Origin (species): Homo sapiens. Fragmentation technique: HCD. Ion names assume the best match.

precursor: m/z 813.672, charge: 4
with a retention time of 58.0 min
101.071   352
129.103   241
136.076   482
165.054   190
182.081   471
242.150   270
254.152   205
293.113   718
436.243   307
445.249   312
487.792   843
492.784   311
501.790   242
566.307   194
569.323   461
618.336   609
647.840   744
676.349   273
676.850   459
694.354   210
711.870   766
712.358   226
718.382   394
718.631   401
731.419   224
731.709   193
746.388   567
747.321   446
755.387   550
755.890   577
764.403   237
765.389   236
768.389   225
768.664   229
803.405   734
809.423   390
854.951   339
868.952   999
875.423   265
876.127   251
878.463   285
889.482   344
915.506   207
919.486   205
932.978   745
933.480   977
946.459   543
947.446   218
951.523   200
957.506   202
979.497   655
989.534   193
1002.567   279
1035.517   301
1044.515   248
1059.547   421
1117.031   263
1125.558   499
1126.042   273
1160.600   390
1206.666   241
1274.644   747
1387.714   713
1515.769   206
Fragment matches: [(182.081, "y1+"), (747.321, "y6+"), (875.423, "y7+"), (946.459, "y8+"), (1059.547, "y9+"), (1160.600, "y10+"), (1274.644, "y11+"), (1387.714, "y12+"), (694.354, "y12++"), (1515.769, "y13+"), (979.497, "y18++"), (1125.558, "y20++"), (618.336, "b5+"), (731.419, "b6+"), (889.482, "b8+"), (445.249, "b8++"), (1002.567, "b9+"), (501.790, "b9++"), (647.840, "b11++"), (676.349, "b12++"), (711.870, "b13++"), (755.387, "b14++"), (868.952, "b16++"), (932.978, "b17++"), (989.534, "b18++"), (731.709, "b20+++"), (957.506, "b26+++"), (293.113, "y2-H2O+"), (1035.517, "y19-NH3++"), (1117.031, "y20-NH3++"), (436.243, "b8-H2O++"), (492.784, "b9-H2O++"), (746.388, "b14-H2O++"), (803.405, "b15-H2O++"), (809.423, "p-NH3++++"), (242.150, "internal IQ"), (101.071, "immonium Q"), (136.076, "immonium Y"), (755.890, "b14++ iso1"), (933.480, "b17++ iso1")]
Potential peptides:
- FRDAKIGTIYEGASNIQLNTIAKHIDAEY, probability 0.99
PTMs: none
Molecular formula: C145H227N39O46
Explained intensity: 73%
Protein's organism: Homo sapiens
Observed mass: 3250.659 Da